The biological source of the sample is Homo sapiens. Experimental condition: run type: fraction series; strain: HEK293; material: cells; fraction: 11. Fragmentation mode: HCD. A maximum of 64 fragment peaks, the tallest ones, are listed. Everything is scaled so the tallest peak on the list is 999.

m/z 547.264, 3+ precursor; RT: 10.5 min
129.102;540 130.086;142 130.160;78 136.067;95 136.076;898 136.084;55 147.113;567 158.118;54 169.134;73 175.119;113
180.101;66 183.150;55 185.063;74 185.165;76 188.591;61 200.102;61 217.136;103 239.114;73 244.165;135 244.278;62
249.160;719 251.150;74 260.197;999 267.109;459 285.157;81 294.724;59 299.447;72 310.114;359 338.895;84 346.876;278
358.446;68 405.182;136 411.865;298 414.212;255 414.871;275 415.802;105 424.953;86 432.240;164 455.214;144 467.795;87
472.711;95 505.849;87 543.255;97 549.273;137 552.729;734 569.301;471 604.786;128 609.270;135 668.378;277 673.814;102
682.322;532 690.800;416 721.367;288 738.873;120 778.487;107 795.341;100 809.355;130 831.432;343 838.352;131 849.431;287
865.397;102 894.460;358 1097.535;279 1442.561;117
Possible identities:
1. YIHEHEYVHGDIK: high
PTMs: none | Formula: C75H106N20O22 | Calculated monoisotopic mass: 1638.7791 Da | Cleavages seen: 10 of 12 | Source protein: Serine/threonine-protein kinase VRK1 (VRK1, Q99986) | Taxon: Homo sapiens
Assigned peaks: 129.102 [y(1)-H2O], 130.086 [y(1)-NH3], 136.076 [imm Y], 147.113 [y(1)], 239.114 [int HE-CO], 249.160 [a(2)], 251.150 [int IH], 260.197 [y(2)], 267.109 [int HE], 285.157 [y(5)^2+], 310.114 [int HGD], 405.182 [b(6)^2+], 414.212 [b(3)], 432.240 [y(4)], 455.214 [y(11)^3+], 543.255 [b(4)], 549.273 [y(9)^2+], 569.301 [y(5)], 604.786 [b(9)^2+], 668.378 [y(6)], 673.814 [y(11)-NH3^2+], 682.322 [y(11)^2+], 690.800 [b(11)^2+], 738.873 [y(12)^2+], 809.355 [b(6)], 831.432 [y(7)], 1097.535 [y(9)]